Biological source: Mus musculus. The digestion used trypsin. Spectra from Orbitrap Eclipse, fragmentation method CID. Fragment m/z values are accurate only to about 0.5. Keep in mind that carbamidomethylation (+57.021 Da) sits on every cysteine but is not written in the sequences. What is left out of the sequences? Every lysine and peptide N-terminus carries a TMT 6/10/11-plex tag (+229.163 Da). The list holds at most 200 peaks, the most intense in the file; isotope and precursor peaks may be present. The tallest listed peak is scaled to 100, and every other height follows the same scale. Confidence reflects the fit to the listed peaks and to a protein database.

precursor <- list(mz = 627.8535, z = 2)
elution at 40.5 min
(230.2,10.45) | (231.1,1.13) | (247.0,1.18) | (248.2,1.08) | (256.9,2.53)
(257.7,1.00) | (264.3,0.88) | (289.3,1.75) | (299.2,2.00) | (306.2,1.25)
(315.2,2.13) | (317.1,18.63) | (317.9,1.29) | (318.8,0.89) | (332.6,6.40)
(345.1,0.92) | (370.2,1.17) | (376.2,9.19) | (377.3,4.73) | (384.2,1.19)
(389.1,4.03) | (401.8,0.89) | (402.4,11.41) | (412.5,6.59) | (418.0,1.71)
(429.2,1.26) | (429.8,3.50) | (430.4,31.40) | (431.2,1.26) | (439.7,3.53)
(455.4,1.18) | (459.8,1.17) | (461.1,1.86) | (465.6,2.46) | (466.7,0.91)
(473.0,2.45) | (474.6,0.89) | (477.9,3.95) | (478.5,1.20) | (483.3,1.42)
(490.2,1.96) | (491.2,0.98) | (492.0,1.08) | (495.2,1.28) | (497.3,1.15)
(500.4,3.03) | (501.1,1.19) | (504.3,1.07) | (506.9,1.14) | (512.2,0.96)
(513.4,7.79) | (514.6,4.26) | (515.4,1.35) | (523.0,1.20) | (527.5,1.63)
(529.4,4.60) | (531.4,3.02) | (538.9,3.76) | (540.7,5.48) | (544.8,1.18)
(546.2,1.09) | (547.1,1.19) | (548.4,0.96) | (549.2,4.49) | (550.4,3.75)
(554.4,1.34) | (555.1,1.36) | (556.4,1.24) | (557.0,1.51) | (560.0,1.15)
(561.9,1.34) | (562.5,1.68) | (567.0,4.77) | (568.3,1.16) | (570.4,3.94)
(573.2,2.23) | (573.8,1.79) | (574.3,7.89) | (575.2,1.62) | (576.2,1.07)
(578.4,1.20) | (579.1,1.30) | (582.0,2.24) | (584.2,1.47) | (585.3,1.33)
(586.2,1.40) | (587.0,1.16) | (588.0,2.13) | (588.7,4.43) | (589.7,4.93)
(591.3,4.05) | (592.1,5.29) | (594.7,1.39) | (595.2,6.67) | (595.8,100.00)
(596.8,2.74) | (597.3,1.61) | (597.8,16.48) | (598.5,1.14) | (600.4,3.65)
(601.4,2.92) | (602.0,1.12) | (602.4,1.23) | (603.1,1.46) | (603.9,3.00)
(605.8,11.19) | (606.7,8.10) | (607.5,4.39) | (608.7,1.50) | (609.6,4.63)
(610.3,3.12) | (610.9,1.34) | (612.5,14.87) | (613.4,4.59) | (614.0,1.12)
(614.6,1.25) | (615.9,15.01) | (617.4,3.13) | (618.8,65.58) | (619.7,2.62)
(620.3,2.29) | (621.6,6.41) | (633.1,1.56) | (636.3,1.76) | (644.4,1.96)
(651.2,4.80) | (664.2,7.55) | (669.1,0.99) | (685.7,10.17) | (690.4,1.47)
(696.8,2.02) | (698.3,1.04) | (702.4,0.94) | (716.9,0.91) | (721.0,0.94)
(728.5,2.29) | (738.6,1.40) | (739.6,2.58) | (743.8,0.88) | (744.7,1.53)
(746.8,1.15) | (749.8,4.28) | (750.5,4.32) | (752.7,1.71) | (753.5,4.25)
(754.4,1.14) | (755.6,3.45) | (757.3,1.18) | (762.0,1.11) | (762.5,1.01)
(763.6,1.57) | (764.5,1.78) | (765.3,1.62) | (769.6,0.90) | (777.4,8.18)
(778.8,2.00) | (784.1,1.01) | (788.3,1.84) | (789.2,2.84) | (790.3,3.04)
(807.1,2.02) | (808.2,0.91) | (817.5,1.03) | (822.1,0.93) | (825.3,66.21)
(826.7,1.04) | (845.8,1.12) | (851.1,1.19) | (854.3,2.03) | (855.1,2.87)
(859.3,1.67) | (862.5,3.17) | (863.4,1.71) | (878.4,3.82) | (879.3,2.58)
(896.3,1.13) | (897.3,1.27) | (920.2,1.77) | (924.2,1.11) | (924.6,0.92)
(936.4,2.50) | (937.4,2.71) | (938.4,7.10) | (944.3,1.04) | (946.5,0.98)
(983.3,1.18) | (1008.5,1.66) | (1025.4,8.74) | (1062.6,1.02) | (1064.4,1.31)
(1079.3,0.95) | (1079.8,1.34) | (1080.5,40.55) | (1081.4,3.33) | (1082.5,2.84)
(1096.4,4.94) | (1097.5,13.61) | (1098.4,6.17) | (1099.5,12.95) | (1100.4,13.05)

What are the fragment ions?
- y(5), 591.3
- y(7) +PH, 825.3
- y(8) +I, 938.4
- b(1) +S, 317.1
- b(2) +I, 430.4
- b(5) +PHI, 777.4
- b(6) +T, 878.4
- b(8) +SD, 1080.5
- y(5)-18, 573.2
- a(2), 402.4
- prec-18(2+), 618.8
- b(2) iso1, 431.2
- b(6) iso1, 879.3
- b(8) iso1, 1081.4

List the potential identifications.
* SIPHITSDR	confident

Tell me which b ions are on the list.
b1, b2, b5, b6 and b8.

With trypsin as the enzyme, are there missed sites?
None were missed.

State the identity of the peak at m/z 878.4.
The m/z 878.4 peak is b(6), meaning the first 6 residues (SIPHIT), charge 1+.